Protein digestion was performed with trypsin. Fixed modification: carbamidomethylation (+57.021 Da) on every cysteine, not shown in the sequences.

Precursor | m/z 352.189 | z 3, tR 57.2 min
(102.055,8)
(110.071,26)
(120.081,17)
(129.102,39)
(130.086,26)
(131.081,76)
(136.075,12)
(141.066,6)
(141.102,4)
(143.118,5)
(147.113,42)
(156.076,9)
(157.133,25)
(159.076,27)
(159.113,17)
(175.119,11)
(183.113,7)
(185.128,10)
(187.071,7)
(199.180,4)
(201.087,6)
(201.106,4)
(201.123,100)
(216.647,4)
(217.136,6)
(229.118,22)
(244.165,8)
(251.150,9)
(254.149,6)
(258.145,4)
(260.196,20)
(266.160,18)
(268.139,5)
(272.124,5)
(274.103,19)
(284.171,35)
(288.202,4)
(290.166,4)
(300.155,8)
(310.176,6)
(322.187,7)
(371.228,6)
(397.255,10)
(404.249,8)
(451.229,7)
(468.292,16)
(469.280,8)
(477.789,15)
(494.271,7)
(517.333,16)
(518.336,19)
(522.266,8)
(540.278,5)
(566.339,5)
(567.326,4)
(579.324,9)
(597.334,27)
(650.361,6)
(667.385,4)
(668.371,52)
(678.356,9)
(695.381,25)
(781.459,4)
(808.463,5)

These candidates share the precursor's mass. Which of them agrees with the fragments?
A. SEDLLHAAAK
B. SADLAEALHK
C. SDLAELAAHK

SADLAEALHK, labeled B. The matched b and y ions number 1 for A, 9 for B and 3 for C.

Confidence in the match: near certain, 99%
Peak assignments: Imm-E = 102.06 | Imm-H = 110.07 | y1-H2O = 129.10 | y1-NH3 = 130.09 | a2 = 131.08 | b2-H2O = 141.07 | y1 = 147.11 | internal-LA-CO = 157.13 | b2 = 159.08 | internal-LA = 185.13 | internal-AD = 187.07 | internal-AE = 201.09 | internal-DL-CO = 201.12 | internal-DL = 229.12 | internal-LH = 251.15 | y2-H2O = 266.16 | internal-AEA = 272.12 | b3 = 274.10 | y2 = 284.17 | y5-H2O++ = 290.17 | internal-ADL = 300.16 | internal-ALH = 322.19 | y3 = 397.26 | internal-EALH = 451.23 | y4 = 468.29 | y5-H2O = 579.32 | y5 = 597.33 | y6-H2O = 650.36 | y6 = 668.37 | y7 = 781.46